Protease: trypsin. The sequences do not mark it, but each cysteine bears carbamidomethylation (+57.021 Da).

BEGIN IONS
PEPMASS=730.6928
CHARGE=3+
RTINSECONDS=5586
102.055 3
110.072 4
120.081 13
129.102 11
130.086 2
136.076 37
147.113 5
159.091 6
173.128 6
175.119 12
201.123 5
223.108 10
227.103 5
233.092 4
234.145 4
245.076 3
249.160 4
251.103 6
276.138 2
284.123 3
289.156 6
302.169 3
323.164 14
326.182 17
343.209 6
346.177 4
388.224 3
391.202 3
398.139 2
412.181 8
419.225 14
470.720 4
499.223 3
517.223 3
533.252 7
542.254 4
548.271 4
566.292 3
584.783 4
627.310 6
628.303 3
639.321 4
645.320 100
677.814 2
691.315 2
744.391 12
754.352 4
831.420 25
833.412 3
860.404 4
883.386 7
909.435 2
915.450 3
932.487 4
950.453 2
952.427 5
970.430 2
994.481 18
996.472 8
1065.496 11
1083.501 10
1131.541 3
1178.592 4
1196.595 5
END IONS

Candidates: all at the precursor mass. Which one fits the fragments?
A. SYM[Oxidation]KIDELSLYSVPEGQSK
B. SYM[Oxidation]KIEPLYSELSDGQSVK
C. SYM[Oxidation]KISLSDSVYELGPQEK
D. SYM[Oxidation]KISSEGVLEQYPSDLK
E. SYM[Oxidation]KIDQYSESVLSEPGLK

Candidate A. Matched ions (b and y): 17 for A, 4 for B, 4 for C, 4 for D and 5 for E.

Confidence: 99%
Peak assignments: y6 at 645.320; immonium Y at 136.076; y8 at 831.420; y9 at 994.481; y4 at 419.225; y6^2 at 323.164; y7 at 744.391; y1-18 at 129.102; b9-18 at 1065.496; a2 at 223.108; b9 at 1083.501; int. PEGQ at 412.181; b8 at 996.472; b9-18^2 at 533.252; b7 at 883.386; b2 at 251.103; y6-18 at 627.310; int. LS-28 at 173.128; int. LS at 201.123; b10 at 1196.595; y1 at 147.113; int. PE at 227.103; b5 at 639.321; y2 at 234.145; y5 at 548.271; b2-18 at 233.092; b9^2 at 542.254; immonium E at 102.055; int. PEG at 284.123; int. DE at 245.076; int. M[Oxidation]K at 276.138; y1-17 at 130.086; b3 at 398.139